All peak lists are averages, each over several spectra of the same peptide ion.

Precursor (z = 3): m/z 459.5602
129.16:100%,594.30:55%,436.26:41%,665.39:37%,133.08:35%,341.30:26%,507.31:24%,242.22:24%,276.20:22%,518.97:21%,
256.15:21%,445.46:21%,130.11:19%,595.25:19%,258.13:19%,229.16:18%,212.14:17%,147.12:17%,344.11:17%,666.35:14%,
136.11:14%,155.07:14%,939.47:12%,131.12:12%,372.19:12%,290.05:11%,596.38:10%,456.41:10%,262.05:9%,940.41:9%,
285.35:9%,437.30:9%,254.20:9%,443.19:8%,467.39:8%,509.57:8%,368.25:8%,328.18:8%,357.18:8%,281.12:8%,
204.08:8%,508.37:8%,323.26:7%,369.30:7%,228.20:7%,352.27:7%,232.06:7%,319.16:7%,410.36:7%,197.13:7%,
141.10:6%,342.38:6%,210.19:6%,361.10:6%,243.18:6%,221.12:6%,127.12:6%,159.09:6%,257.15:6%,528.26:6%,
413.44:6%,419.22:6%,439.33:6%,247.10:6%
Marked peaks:
147.12 → y1
276.20 → y2
436.26 → y3
507.31 → y4
254.20 → y4^2
594.30 → y5
665.39 → y6
413.44 → y7^2
939.47 → y9
518.97 → y10^2
242.22 → b2
341.30 → b3
357.18 → b7^2
129.16 → y1-H2O
419.22 → y3-NH3
323.26 → b3-H2O
410.36 → a4
467.39 → a5
437.30 → y3 M+1
508.37 → y4 M+1
595.25 → y5 M+1
666.35 → y6 M+1
940.41 → y9 M+1
Peptide matches:
#1 LKVPGGC[+57.0215]ASAC[+57.0215]EK - 99%
Mods: carbamidomethylation on C7 and carbamidomethylation on C11 | Elemental formula: C56H97N17O19S2 | Matched intensity: 53% | Order not fixed by the main ion series: L1-K2

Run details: The sample was prepared from Zea mays. Fragmentation by HCD. Low-resolution MS/MS; allow 0.5 m/z on fragment masses.